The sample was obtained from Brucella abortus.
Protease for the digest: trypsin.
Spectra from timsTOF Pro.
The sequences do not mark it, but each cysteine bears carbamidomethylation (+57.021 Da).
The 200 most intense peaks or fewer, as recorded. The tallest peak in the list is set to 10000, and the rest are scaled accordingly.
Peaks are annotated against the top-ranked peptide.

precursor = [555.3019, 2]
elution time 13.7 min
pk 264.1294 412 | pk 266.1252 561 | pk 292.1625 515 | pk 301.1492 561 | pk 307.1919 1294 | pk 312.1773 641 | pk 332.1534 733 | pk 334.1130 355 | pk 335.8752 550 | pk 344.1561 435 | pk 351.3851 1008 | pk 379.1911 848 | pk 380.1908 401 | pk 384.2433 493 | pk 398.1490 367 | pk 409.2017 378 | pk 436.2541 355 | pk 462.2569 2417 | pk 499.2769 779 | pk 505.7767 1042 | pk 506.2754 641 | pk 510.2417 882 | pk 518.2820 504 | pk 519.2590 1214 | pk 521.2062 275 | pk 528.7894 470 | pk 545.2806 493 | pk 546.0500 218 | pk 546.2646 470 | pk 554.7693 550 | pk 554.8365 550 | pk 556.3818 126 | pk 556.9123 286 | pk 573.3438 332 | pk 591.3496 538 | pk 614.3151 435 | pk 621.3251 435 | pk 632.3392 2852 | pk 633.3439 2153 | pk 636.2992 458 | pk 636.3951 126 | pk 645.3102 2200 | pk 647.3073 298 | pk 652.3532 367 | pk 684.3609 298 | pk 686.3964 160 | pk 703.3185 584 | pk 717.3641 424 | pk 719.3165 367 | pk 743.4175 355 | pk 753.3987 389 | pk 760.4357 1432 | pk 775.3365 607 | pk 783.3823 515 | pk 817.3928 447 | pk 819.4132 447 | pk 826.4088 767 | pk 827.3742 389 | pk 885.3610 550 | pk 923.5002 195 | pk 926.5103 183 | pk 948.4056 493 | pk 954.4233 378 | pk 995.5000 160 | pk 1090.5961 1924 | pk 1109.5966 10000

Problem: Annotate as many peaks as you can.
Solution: 409.2017 [b7-NH3++] | 462.2569 [y7++] | 505.7767 [y8++] | 506.2754 [y8++ M+1] | 519.2590 [y4] | 573.3438 [b5-H2O] | 591.3496 [b5] | 614.3151 [y5-H2O] | 632.3392 [y5] | 633.3439 [y5 M+1] | 743.4175 [y6-NH3] | 760.4357 [y6] | 817.3928 [b7-NH3] | 923.5002 [y7] | 1109.5966 [parent]

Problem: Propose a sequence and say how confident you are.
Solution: VSYKIENTR (almost certain)

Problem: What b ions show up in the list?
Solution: b5.

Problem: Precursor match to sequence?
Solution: The expected m/z is 555.3011, making the error +1.4 ppm.